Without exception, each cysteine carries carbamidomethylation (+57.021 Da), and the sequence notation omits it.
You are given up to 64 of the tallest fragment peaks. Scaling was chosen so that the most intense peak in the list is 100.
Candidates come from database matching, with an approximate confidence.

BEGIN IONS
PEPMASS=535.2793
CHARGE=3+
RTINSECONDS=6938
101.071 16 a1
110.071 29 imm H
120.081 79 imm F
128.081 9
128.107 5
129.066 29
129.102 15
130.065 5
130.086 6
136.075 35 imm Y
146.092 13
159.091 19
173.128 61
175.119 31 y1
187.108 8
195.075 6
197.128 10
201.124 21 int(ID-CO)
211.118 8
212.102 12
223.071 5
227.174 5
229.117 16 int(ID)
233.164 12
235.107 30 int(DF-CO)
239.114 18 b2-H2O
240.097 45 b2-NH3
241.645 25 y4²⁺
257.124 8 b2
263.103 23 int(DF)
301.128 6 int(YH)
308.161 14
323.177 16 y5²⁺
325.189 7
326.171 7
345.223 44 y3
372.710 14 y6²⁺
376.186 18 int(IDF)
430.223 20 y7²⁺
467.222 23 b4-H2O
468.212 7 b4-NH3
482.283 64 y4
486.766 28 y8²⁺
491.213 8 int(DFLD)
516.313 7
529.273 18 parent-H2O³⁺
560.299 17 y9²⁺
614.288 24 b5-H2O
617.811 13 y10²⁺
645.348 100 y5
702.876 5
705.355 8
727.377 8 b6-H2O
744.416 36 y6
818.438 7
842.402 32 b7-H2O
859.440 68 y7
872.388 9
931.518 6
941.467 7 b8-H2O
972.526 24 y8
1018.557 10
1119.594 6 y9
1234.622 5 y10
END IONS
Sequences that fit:
#1 QQIDFLDVYHGLR (almost certain, 99%)
Calculated monoisotopic mass: 1602.8154 Da
Mass error: +0.4 ppm
Protein match: LETM1 domain-containing protein 1 (Letmd1, Q924L1)

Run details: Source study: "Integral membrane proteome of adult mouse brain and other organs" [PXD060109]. The sample is from Mus musculus. Experimental condition: genotype: wild type; material: lung; extract: integral membrane fraction (carbonate-extracted); time: adult. Digestion enzyme: trypsin.